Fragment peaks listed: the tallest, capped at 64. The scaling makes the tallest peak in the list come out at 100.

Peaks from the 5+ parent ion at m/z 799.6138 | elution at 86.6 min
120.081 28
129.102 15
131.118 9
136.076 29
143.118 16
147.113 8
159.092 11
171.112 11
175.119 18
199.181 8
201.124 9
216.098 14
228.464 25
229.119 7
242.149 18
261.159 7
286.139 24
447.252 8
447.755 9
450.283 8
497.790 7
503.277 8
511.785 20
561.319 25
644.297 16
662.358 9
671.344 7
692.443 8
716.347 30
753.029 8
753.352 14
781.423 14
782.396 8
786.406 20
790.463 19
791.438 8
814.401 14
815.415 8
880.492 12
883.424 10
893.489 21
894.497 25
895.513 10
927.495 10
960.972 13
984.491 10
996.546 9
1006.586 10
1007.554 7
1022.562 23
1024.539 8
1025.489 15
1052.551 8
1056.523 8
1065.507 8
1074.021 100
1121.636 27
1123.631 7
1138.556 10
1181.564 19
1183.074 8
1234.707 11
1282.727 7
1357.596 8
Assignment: LQTTVHTLQVIIDGLSQPESFDFRTDFDKPDFKR, probability 0.90
Mods: none; Molecular formula: C180H277N47O56; Bond coverage: 16 of 33; Source protein: S1 RNA-binding domain-containing protein 1 (SRBD1, Q8N5C6); Residues: 875-908; Observed mass: 3993.033 Da; Stretches of unproven order: L1-Q2, T3-T7, I12-L15, S16-Q17, S20-D22, F23-D26, F27-D28, P30-D31, F32-K33
Matched peaks:
120.08  Imm-F
143.12  internal-GL-CO
171.11  internal-GL
175.12  y(1)
201.12  internal-TV
216.10  internal-SQ
229.12  internal-ID
242.15  b(2)
286.14  internal-IDG
447.76  b(8)²⁺
450.28  y(3)
503.28  b(9)-NH3²⁺
511.79  b(9)²⁺
561.32  b(10)²⁺
662.36  y(5)
716.35  y(17)³⁺
781.42  b(7)
786.41  y(12)²⁺
790.46  y(6)
894.50  b(8)
960.97  y(15)²⁺
1022.56  b(9)
1025.49  y(16)²⁺
1052.55  y(8)
1065.51  y(17)-NH3²⁺
1074.02  y(17)²⁺
1121.64  b(10)
1181.56  y(19)²⁺
1234.71  b(11)

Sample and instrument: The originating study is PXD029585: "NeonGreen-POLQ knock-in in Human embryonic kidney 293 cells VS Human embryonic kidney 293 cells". Sample organism: Homo sapiens. Sample conditions: strain: HEK-293T; material: nuclear extract; extract: mNeonGreen-Trap immunoprecipitation. Proteins were proteolysed with trypsin. Note that the data were acquired on Orbitrap Exploris 480 with HCD fragmentation.